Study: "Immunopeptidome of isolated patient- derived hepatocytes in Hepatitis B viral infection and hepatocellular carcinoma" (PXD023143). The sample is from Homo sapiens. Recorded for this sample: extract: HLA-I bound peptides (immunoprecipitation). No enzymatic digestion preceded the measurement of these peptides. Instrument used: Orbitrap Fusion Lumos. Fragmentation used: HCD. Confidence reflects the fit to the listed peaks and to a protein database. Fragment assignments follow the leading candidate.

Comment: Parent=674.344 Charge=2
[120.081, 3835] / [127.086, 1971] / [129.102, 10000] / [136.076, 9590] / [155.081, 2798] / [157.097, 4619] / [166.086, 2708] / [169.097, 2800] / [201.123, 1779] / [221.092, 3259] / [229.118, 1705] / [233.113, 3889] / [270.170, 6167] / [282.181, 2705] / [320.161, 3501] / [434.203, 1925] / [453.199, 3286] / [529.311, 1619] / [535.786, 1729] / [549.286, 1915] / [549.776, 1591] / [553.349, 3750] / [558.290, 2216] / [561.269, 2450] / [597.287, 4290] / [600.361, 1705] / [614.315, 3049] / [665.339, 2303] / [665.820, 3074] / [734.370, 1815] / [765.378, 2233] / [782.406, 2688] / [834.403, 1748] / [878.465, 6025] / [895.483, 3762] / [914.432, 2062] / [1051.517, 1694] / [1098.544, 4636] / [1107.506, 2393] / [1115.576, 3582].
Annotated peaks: 233.113 is y2 +VD; 453.199 is y4 +YG; 734.370 is y7 +PAI; 614.315 is b5; 782.406 is b7 +PA; 895.483 is b8 +I; 1115.576 is b10 +YG; 558.290 is b10^2+; 597.287 is b5-NH3; 765.378 is b7-NH3; 878.465 is b8-NH3; 1098.544 is b10-NH3; 549.286 is b10-H2O^2+; 549.776 is b10-NH3^2+; 665.339 is precursor-H2O^2+; 129.102 is GV-CO internal; 157.097 is GV internal; 169.097 is PA internal; 221.092 is YG internal; 282.181 is PAI internal; 320.161 is YGV internal; 136.076 is Y immonium
Proposed peptides:
* QEEKVPAIYGVD (90%)
Modifications: none
Chemical formula: C60H94N14O21
Share of listed intensity explained: 65%
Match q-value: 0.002
From protein: Carbamoyl-phosphate synthase [ammonia], mitochondrial (CPS1, P31327)
Taxon: Homo sapiens
Order taken from the database: Q1-V5, P6-A7, Y9-G10, V11-D12